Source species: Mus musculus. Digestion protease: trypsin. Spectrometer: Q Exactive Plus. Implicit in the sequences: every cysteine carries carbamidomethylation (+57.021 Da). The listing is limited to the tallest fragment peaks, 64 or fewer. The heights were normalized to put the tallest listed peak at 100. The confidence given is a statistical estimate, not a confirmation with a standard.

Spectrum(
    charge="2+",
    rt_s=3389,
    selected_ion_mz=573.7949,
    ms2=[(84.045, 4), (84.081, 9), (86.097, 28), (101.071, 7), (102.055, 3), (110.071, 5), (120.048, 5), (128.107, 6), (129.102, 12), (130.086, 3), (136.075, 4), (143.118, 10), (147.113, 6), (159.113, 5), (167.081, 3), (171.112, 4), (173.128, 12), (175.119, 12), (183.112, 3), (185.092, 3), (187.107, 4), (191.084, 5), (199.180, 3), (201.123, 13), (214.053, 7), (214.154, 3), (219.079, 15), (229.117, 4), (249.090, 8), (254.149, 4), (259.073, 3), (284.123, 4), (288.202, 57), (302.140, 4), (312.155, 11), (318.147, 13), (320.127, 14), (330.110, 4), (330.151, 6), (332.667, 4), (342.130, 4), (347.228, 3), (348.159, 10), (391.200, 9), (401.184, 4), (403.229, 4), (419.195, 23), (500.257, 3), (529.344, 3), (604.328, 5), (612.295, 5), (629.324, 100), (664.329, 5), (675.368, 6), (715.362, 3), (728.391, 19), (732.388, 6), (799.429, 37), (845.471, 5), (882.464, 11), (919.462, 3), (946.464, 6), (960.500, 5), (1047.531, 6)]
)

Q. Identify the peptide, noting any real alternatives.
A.
#1 VTM(ox)AVPEDLR	secure

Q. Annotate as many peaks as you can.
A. 84.045 = immonium E-H2O, 86.097 = immonium L/I, 102.055 = immonium E, 143.118 = internal AV-CO, 171.112 = internal AV, 173.128 = a2, 175.119 = y1, 183.112 = b2-H2O, 191.084 = internal M(ox)A-CO, 201.123 = b2, 219.079 = internal M(ox)A, 229.117 = internal DL, 249.090 = internal TM(ox), 288.202 = y2, 318.147 = internal M(ox)AV, 320.127 = internal TM(ox)A, 330.151 = b3-H2O, 342.130 = internal PED, 348.159 = b3, 391.200 = a4, 401.184 = b4-H2O, 403.229 = y3, 419.195 = b4, 500.257 = b5-H2O, 612.295 = y5-NH3, 629.324 = y5, 728.391 = y6, 799.429 = y7, 882.464 = y8-CH4SO, 946.464 = y8

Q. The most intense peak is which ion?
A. At m/z 629.324: y5, corresponding to the last 5 residues (PEDLR), charge 1+.